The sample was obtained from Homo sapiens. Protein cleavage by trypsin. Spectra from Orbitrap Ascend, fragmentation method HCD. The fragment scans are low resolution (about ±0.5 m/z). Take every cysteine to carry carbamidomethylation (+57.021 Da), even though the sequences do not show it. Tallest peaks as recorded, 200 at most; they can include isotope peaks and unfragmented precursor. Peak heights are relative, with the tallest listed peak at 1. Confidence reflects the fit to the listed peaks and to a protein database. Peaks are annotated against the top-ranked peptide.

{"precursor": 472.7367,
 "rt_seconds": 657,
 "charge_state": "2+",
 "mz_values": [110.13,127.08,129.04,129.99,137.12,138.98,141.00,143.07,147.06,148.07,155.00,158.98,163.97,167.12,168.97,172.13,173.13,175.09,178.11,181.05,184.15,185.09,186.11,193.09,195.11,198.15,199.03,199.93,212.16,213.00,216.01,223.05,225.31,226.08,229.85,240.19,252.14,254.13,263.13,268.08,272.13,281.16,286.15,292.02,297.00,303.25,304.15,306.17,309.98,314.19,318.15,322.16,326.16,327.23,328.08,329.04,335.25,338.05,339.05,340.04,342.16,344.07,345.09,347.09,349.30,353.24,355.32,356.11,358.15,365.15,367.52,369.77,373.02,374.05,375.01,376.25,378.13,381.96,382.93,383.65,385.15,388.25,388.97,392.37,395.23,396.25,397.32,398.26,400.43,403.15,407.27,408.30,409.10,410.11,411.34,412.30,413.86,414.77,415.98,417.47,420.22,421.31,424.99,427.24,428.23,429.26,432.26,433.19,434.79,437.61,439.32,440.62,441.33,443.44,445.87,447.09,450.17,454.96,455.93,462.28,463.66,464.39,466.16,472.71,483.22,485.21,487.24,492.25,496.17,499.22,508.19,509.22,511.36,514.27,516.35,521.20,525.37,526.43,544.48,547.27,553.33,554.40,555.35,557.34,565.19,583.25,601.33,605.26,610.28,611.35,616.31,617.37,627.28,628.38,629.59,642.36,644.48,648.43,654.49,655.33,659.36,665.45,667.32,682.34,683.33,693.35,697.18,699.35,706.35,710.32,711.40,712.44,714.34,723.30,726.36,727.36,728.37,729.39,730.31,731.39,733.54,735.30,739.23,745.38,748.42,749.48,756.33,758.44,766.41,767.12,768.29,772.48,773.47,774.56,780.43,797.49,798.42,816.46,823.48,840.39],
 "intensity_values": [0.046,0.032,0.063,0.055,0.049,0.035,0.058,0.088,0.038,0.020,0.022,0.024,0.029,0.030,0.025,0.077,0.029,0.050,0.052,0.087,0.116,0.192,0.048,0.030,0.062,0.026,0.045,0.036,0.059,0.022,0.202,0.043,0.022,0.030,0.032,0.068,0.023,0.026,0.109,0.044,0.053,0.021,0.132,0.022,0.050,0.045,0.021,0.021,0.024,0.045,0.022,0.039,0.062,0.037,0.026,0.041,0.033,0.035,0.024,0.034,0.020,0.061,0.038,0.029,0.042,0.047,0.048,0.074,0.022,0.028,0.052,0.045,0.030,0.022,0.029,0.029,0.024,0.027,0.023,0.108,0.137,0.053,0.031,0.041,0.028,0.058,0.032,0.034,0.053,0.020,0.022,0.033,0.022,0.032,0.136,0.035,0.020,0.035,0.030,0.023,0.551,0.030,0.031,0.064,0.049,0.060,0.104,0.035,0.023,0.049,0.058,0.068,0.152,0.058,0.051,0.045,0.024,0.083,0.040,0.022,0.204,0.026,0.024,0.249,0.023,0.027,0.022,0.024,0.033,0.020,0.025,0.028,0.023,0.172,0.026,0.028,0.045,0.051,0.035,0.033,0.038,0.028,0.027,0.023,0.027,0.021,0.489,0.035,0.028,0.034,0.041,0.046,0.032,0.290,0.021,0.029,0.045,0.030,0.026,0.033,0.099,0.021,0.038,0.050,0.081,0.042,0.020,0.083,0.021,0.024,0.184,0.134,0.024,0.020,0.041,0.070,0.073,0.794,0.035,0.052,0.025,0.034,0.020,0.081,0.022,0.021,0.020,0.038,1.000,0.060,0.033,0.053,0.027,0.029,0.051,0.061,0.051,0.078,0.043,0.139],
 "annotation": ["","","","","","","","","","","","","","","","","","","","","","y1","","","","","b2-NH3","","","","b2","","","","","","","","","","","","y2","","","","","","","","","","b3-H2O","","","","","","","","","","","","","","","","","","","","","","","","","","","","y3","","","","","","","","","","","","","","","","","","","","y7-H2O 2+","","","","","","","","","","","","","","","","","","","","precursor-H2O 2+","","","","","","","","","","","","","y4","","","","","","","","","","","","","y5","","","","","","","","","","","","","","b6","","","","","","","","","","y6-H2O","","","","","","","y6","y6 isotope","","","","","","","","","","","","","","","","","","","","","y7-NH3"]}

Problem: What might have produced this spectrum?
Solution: SQQSEVTR(+10)
Probability: 0.99

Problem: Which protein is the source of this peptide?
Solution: SH3 domain-binding glutamic acid-rich-like protein 3 (SH3BGRL3, Q9H299), residues 19 to 26.

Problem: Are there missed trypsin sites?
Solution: No, none.

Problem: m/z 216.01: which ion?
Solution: That's b2 at m/z 216.01, in other words the first 2 residues (SQ), charge 1+.

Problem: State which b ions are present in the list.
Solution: b2 and b6.